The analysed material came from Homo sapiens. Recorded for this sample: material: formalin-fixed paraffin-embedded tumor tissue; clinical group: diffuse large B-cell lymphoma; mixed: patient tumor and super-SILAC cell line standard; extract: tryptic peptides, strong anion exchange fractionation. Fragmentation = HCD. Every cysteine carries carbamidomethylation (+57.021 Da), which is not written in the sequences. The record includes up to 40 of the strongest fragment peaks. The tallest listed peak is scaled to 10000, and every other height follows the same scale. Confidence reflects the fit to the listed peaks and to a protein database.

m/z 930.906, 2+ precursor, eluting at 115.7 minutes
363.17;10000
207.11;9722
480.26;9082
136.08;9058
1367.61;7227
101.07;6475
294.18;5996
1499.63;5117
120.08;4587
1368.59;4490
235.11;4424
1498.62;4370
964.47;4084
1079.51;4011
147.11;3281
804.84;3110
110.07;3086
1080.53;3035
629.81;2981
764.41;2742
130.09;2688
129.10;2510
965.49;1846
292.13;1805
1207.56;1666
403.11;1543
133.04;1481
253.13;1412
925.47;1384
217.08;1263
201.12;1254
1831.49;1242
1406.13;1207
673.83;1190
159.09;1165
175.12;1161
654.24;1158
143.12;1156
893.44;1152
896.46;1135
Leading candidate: AYQMCQDAENGIWFK
P(correct): 0.99
Modified residues: only the fixed ones | Formula: C82H117N21O25S2 | Calculated monoisotopic mass: 1859.7971 Da | Explained intensity: 78% | Protein: Complement receptor type 2 (CR2, P20023) | Location: 695-709 | Observed mass: 1859.797 Da
Fragment ions:
ion	m/z
b3	363.17
a2	207.11
y3	480.26
Imm-Y	136.08
y11	1367.61
Imm-Q	101.07
y2	294.18
y12 iso1	1499.63
Imm-F	120.08
b2	235.11
y12	1498.62
y8	964.47
y9	1079.51
y1	147.11
y13-H2O 2+	804.84
y6	764.41
y1-NH3	130.09
y1-H2O	129.10
internal-YQ	292.13
y10	1207.56
Imm-C(cam)	133.04
Imm-W	159.09
b5	654.24
y7	893.44